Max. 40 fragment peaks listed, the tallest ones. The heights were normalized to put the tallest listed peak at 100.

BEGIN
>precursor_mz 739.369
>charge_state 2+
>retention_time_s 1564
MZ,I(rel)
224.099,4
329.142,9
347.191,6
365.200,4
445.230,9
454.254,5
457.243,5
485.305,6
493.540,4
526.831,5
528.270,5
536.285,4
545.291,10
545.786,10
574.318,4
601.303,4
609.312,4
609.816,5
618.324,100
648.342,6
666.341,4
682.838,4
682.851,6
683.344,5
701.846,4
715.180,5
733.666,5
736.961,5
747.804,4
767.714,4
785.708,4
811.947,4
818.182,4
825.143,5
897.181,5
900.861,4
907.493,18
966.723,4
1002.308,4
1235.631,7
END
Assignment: (+42.01)-AEPSGSPVHVQLSQ (strong)
Chemical formula: C63H100N18O23
Explained intensity: 56%
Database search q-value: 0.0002
Source protein: STE20/SPS1-related proline-alanine-rich protein kinase (Stk39, Q9Z1W9)
Protein's organism: Mus musculus
Residues whose order the peaks leave open: P3-S6, P7-H9, V10-Q11, L12-S13
Peak labels:
  329.142 internal PSGS
  347.191 y3
  454.254 y8^2+
  457.243 y4-H2O
  574.318 y5
  609.312 y12-H2O^2+
  609.816 y12-NH3^2+
  618.324 y12^2+
  666.341 b13^2+
  682.838 y13^2+
  683.344 y13^2+ iso1
  907.493 y8
  1235.631 y12

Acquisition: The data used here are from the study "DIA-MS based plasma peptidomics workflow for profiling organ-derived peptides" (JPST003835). The sample was sourced from Mus musculus. The study builds a DIA-MS peptidomics workflow for mouse plasma, using organ-derived peptides to make empirical spectral libraries. Peptide extracts from plasma and eleven organs were acquired by DDA and DIA, used to build libraries, and then applied to plasma DIA data. The sample: material: kidney; extract: endogenous peptide extract. Prep note: protease digestion skipped. The instrument was timsTOF HT.